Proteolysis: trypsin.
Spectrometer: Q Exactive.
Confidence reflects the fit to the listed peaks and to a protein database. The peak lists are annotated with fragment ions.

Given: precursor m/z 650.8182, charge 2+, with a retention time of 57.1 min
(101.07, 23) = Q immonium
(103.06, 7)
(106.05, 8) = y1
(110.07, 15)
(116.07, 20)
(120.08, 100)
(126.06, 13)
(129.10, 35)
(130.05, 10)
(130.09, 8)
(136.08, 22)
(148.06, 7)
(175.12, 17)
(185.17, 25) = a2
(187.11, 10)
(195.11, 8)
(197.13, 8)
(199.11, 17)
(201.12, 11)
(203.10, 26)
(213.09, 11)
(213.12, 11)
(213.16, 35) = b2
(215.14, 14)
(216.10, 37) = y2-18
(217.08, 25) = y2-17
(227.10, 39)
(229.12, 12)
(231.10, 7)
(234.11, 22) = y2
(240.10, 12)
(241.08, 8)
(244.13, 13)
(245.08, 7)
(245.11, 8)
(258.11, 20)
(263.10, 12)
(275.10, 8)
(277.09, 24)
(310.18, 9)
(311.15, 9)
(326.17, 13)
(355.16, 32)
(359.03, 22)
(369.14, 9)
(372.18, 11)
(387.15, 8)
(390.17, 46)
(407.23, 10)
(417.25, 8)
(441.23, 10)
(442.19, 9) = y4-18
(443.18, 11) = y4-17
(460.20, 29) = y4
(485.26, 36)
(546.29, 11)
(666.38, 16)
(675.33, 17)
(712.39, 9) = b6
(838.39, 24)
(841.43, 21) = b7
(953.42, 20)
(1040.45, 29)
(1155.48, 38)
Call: VLLEEQEPEQS (prob. 99%)
Modifications: none | Calculated monoisotopic mass: 1299.6194 Da | Measured neutral mass: 1299.622 Da | Specificity: one end was not made by the enzyme